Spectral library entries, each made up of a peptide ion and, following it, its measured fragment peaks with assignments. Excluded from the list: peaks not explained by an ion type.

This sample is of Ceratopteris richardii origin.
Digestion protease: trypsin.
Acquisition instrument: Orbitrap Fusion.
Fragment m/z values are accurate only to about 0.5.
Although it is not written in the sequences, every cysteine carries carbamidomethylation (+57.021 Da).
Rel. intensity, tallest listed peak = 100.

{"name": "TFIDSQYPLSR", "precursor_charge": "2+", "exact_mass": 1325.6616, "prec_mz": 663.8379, "mz": [221.06,249.08,472.25,539.89,564.37,613.22,635.49,674.37,692.35,763.50,850.42,851.35,855.39,856.36,965.55,966.55,1065.59,1078.52,1079.67], "RelativeIntensity": [28,19,100,41,16,37,46,18,24,14,43,16,53,27,63,35,17,97,20], "annotation": ["a2+","b2+","y4+","y9++","b5+","y10++","y5+","b6-H2O+","b6+","y6+","y7+","y7+ iso1","b7+","b7+ iso1","y8+","y8+ iso1","b9+","y9+","y9+ iso1"]}
Confidence: almost certain, 99%